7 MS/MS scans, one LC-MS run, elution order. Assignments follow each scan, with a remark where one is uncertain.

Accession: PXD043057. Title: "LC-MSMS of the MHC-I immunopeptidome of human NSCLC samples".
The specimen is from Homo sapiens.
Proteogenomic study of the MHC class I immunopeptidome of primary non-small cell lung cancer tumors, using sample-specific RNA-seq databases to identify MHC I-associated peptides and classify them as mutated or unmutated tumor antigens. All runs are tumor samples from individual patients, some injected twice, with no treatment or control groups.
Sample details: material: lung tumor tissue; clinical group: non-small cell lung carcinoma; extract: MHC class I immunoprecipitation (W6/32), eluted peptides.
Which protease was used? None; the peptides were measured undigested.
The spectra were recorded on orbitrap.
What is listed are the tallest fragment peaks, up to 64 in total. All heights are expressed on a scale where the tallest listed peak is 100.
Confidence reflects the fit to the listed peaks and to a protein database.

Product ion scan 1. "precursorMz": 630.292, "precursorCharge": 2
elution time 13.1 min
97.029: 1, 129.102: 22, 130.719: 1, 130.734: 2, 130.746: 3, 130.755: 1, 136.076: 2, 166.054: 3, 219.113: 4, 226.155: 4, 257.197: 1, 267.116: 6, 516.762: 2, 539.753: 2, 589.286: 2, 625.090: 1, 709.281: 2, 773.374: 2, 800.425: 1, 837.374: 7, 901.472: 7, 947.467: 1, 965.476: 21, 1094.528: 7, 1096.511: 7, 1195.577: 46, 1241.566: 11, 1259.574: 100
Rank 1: YMKKREEEM[+15.9949]
Match confidence: 99%
Other possibilities: none in contention
Intensity explained: 54% | Species: Homo sapiens | Neutral mass: 1258.569 Da | Residues whose order the peaks leave open: M2-K3, R5-E8
Annotated peaks:
- imm Y, 136.076
- y1, 166.054
- a2, 267.116
- y8-H2O++, 539.753
- y5, 709.281
- y6-CH4SO, 773.374
- y6, 837.374
- y7-CH4SO, 901.472
- b7-H2O, 947.467
- b8, 1094.528
- y8, 1096.511
- p, 1259.574

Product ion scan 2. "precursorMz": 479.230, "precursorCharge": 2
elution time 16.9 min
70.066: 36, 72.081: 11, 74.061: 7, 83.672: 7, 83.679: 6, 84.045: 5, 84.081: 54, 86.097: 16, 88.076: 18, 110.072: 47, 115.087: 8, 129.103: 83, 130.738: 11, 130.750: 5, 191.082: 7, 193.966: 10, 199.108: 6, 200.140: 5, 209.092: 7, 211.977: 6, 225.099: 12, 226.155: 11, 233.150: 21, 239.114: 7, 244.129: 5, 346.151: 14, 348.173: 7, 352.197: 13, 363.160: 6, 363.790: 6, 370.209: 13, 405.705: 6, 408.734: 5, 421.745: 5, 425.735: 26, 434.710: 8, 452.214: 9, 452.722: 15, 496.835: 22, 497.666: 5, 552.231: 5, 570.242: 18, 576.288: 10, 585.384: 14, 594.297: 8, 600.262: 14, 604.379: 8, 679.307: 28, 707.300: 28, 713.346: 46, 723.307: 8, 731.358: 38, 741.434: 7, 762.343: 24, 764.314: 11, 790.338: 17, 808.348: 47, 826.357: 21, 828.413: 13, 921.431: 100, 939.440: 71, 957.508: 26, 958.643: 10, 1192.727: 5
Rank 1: EPHSHHTL
Match confidence: 99%
Other possibilities: none in contention
Intensity explained: 37% | Species: Homo sapiens | Neutral mass: 956.445 Da | Residues whose order the peaks leave open: S4-H5
Annotated peaks:
- imm P, 70.066
- imm T, 74.061
- imm E-H2O, 84.045
- imm L/I, 86.097
- imm H, 110.072
- a2, 199.108
- b2-H2O, 209.092
- y2, 233.150
- b3-H2O, 346.151
- y3-H2O, 352.197
- b6++, 363.160
- y3, 370.209
- y7-H2O++, 405.705
- b5-H2O, 570.242
- y5-H2O, 576.288
- y5, 594.297
- b6-H2O, 707.300
- y6-H2O, 713.346
- y6, 731.358
- b7-H2O, 808.348
- b7, 826.357
- y7, 828.413

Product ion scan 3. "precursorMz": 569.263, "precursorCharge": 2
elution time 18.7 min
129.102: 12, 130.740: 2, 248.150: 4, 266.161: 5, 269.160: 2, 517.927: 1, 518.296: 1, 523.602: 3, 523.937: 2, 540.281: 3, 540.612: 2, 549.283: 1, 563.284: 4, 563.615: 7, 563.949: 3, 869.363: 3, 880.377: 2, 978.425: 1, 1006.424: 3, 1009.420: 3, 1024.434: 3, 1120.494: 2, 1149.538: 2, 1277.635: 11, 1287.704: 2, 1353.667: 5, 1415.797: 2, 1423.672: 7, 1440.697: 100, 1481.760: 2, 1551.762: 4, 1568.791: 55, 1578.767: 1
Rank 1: KEDTEEHHL
Match confidence: 65%
Other possibilities: KEEESEHHL (confidence 25%)
More than one sequence is compatible with the scan.
Neutral mass: 1136.511 Da
Annotated peaks (best match):
- y2, 269.160
- b7, 869.363
- y7, 880.377
- a8, 978.425
- b8, 1006.424
- y8, 1009.420

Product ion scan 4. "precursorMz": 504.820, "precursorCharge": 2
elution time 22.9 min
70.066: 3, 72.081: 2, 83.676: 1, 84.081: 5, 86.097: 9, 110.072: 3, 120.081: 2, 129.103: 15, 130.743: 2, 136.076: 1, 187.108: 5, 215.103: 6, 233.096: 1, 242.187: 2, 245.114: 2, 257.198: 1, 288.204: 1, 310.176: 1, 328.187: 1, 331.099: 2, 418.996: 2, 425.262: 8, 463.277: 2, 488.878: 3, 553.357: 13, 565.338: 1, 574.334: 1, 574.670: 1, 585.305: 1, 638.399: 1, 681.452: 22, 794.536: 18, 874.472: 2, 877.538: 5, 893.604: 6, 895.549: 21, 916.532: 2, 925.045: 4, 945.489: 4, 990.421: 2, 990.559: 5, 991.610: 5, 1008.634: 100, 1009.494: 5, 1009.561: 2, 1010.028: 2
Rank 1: DVIKKHRI
Match confidence: 99%
Other possibilities: none in contention
Intensity explained: 68% | Species: Homo sapiens | Neutral mass: 1007.625 Da | Residues whose order the peaks leave open: none
Annotated peaks:
- imm V, 72.081
- imm K-NH3, 84.081
- imm L/I, 86.097
- imm H, 110.072
- a2, 187.108
- b2, 215.103
- y2, 288.204
- b3-H2O, 310.176
- b3, 328.187
- y3, 425.262
- y4, 553.357
- y5, 681.452
- y6, 794.536
- b7, 877.538
- y7, 893.604
- p, 1008.634

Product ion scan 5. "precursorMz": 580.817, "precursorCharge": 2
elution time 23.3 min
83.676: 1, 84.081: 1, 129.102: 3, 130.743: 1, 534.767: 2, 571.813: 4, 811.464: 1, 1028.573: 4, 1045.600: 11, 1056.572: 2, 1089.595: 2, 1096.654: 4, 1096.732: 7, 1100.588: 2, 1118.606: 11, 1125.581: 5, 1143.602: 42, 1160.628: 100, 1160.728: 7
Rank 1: DINRRRYPA
Match confidence: 90%
Other possibilities: none in contention
Intensity explained: 57% | Species: Homo sapiens | Neutral mass: 1159.619 Da | Residues whose order the peaks leave open: I2-R6, Y7-A9
Annotated peaks:
- p-H2O++, 571.813
- b6, 811.464
- y8-NH3, 1028.573
- y8, 1045.600
- p, 1160.628

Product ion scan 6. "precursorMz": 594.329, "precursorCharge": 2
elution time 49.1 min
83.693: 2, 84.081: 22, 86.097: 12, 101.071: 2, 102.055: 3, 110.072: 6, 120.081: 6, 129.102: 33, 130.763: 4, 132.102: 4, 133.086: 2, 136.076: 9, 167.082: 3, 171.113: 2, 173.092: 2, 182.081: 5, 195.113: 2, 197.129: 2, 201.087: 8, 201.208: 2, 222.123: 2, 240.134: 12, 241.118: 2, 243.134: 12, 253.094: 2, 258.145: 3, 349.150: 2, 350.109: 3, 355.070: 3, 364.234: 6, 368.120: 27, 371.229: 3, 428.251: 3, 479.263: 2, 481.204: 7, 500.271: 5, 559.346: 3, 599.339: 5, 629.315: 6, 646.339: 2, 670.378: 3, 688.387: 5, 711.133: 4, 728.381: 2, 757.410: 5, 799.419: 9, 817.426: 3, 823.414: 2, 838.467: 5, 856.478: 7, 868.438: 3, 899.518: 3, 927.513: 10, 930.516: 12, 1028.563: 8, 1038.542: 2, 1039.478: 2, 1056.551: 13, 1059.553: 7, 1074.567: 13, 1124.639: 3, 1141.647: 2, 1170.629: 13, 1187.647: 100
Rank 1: KELEEKVAEL
Match confidence: 99%
Other possibilities: none in contention
Intensity explained: 59% | Species: Homo sapiens | Neutral mass: 1186.643 Da | Residues whose order the peaks leave open: none
Annotated peaks:
- imm K-NH3, 84.081
- imm L/I, 86.097
- imm E, 102.055
- y1, 132.102
- b2-H2O, 240.134
- b2-NH3, 241.118
- y2-H2O, 243.134
- b2, 258.145
- b3, 371.229
- int. EKVA, 428.251
- b4, 500.271
- y5, 559.346
- b5, 629.315
- y6-H2O, 670.378
- y6, 688.387
- b6, 757.410
- y7-H2O, 799.419
- y7, 817.426
- b7-H2O, 838.467
- b7, 856.478
- a8, 899.518
- b8, 927.513
- y8, 930.516
- a9, 1028.563
- b9-H2O, 1038.542
- b9, 1056.551
- y9, 1059.553
- p, 1187.647

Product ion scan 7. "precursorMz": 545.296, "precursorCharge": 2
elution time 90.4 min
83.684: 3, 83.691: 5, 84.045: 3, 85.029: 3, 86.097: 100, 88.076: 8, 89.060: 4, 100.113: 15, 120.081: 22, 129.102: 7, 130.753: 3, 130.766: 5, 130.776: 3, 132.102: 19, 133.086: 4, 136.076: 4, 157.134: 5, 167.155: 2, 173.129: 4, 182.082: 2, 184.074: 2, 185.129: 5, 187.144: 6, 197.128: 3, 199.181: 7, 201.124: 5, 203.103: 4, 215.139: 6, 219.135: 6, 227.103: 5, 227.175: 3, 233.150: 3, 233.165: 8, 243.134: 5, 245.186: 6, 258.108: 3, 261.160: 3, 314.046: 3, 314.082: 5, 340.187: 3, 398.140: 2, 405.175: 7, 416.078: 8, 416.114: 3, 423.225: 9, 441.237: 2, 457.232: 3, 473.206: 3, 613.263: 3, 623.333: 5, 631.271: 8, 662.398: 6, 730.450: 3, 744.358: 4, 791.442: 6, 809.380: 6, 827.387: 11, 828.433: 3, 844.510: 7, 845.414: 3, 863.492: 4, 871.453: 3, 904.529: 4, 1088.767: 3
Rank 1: QEFPEITIL
Match confidence: 99%
Other possibilities: none in contention
Intensity explained: 52% | Species: Homo sapiens | Neutral mass: 1088.577 Da | Residues whose order the peaks leave open: Q1-E2, P4-E5
Annotated peaks:
- imm E-H2O, 84.045
- imm L/I, 86.097
- imm F, 120.081
- y1, 132.102
- int. IT-CO, 187.144
- int. IT-H2O, 197.128
- int. IT, 215.139
- int. PE, 227.103
- y2-H2O, 227.175
- int. EI, 243.134
- y2, 245.186
- b2, 258.108
- int. PEI, 340.187
- b3, 405.175
- int. PEIT, 441.237
- b5-H2O, 613.263
- b5, 631.271
- b6, 744.358
- b7-H2O, 827.387
- b7, 845.414